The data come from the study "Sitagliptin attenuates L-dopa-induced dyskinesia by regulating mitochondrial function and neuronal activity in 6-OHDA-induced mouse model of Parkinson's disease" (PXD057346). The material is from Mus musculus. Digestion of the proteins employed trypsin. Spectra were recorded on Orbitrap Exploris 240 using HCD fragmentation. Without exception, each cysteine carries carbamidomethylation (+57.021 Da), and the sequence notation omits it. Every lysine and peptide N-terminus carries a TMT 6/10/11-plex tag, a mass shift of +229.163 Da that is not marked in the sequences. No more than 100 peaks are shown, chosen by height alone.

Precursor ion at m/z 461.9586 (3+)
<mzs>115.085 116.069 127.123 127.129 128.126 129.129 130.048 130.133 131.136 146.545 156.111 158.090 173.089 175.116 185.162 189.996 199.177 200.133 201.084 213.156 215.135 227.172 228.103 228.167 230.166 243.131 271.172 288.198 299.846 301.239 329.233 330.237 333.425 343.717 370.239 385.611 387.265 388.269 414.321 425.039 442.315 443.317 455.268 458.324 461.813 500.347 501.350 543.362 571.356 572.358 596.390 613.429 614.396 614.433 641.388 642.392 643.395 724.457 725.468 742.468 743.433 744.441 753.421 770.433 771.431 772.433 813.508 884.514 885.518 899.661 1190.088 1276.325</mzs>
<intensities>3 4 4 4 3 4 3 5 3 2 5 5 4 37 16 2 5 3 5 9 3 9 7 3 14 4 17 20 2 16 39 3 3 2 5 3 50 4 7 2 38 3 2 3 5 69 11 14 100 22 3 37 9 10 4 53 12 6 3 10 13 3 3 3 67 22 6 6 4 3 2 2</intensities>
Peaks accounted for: y1 175.116, y2 288.198, y3 387.265, y4 500.347, y5 613.429, y6 742.468, y7 813.508, b1 329.233, b2 442.315, b3 571.356, b4 642.392, b5 771.431, b6 884.514, y1-NH3 158.090, y2-NH3 271.172, y3-NH3 370.239, y6-H2O 724.457, b5-H2O 753.421, a1 301.239, a2 414.321, a3 543.362, a4 614.396, a5 743.433, int(EA-CO) 173.089, int(LV-CO) 185.162, int(LL-CO) 199.177, int(EA) 201.084, int(LV) 213.156, int(LE-CO) 215.135, int(LL) 227.172, int(LE) 243.131, cleaved tag 230.166, reporter ion 127.123, reporter ion 127.129, reporter ion 128.126, reporter ion 129.129, reporter ion 130.133, reporter ion 131.136, b1 isotope 330.237, y3 isotope 388.269, b2 isotope 443.317, y4 isotope 501.350, b3 isotope 572.358, y5 isotope 614.433, b4 isotope 643.395, a5 isotope 744.441, b5 isotope 772.433, b6 isotope 885.518
Candidate: VLEAELLVLR
Match probability: 0.99
Other possibilities: none close
Mods: only the fixed ones; Chemical formula: C61[13C]4H115N14[15N]O17; Calculated mass: 1382.8700 Da; Precursor error: -11.6 ppm; Matched intensity: 92%; Cleavages seen: 9 of 9; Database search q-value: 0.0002; Protein match: Neurofilament light polypeptide (Nefl, P08551); Protein's organism: Mus musculus; Measured neutral mass: 1382.854 Da; Order taken from the database: none